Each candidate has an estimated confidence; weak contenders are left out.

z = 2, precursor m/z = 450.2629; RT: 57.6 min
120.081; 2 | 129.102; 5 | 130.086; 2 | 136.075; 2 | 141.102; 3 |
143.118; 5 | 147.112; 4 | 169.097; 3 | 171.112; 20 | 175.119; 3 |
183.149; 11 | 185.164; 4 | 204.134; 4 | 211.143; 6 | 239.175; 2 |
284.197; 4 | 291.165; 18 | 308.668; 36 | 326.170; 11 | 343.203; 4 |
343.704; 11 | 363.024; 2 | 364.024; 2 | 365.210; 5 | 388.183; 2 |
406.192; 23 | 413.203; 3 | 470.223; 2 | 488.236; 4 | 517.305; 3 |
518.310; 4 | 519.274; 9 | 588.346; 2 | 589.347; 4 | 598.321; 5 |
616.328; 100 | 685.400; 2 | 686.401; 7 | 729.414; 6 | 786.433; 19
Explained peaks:
147.112	y1
204.134	y2
291.165	y3
406.192	y4
519.274	y5
616.328	y6
308.668	y6++
729.414	y7
365.210	y7++
786.433	y8
171.112	b2
284.197	b3
129.102	y1-H2O
130.086	y1-NH3
388.183	y4-H2O
598.321	y6-H2O
143.118	a2
183.149	int LP-CO
211.143	int LP
326.170	int PID
413.203	int PIDS
470.223	int PIDSG
Proposed sequence: LGLPIDSGK
Est. probability: 99%
Could also be: none
Theoretical neutral mass: 898.5124 Da
Cleavages seen: 8 of 8
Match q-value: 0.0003
Order not fixed by the main ion series: none

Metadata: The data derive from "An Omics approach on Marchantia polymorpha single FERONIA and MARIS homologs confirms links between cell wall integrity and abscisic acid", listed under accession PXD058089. Sample source (organism): Marchantia polymorpha. The sample: run type: fraction series; material: thallus with rhizoids; pooled conditions: Tak-1, Tak-2, Mpfer-1, Mpmri-1; extract: strong cation exchange fractionation; fraction: SCX fraction 5. The digestion used trypsin. Run on Q Exactive Plus, fragmented with HCD.